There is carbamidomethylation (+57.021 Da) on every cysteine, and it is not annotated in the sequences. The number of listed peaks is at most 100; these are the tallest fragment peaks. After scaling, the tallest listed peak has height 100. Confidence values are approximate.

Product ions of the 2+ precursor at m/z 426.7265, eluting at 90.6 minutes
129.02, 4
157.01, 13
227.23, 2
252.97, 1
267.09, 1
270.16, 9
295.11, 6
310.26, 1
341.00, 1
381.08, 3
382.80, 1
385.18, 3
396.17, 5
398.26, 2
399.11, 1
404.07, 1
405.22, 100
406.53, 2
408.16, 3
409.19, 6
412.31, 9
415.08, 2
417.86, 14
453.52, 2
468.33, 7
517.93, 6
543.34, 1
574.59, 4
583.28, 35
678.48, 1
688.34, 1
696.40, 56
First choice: (+43.01)-LLDGTYK 80%
Precursor neutral mass: 851.438 Da
Ions assigned: 157.01 -> b1, 270.16 -> b2, 385.18 -> b3, 417.86 -> parent-H2O²⁺, 468.33 -> y4, 543.34 -> b5, 583.28 -> y5, 696.40 -> y6

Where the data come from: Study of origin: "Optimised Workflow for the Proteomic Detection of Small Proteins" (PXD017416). The sample under study is from Bacillus subtilis subsp. subtilis str. 168. Conditions of this sample: strain: 168 trp+; material: cells; extract: Lys-C digest; method: LTQ Orbitrap Elite, CID. Precursors were fragmented using CID. Fragment masses are of low resolution, good to about 0.5 m/z.